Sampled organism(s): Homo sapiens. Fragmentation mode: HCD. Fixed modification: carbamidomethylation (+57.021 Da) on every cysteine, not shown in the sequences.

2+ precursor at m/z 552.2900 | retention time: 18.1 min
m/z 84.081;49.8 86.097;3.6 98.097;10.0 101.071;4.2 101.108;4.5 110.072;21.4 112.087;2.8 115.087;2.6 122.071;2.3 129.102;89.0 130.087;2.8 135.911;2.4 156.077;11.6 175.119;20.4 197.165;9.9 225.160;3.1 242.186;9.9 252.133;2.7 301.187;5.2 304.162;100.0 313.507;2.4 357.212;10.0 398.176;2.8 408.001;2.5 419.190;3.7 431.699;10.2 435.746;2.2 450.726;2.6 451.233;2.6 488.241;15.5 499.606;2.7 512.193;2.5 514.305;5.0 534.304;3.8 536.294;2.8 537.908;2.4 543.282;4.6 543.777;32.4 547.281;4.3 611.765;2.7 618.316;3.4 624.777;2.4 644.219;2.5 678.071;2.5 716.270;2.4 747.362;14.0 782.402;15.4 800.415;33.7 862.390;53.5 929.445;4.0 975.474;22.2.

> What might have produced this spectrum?
KIDEAKDER
Match probability: 99%

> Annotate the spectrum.
84.081 immonium K-NH3, 86.097 immonium L/I, 101.108 a1, 112.087 immonium R-NH3, 175.119 y1, 225.160 b2-NH3, 242.186 b2, 304.162 y2, 357.212 b3, 419.190 y3, 431.699 y7^2+, 488.241 y8^2+, 543.282 parent-H2O^2+, 543.777 parent-NH3^2+, 547.281 y4, 618.316 y5, 747.362 y6, 782.402 b7-H2O, 800.415 b7, 862.390 y7, 975.474 y8

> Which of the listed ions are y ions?
y1, y2, y3, y4, y5, y6, y7 and y8.

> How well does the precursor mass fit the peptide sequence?
Theory gives m/z 552.2882; the error is then +3.3 ppm.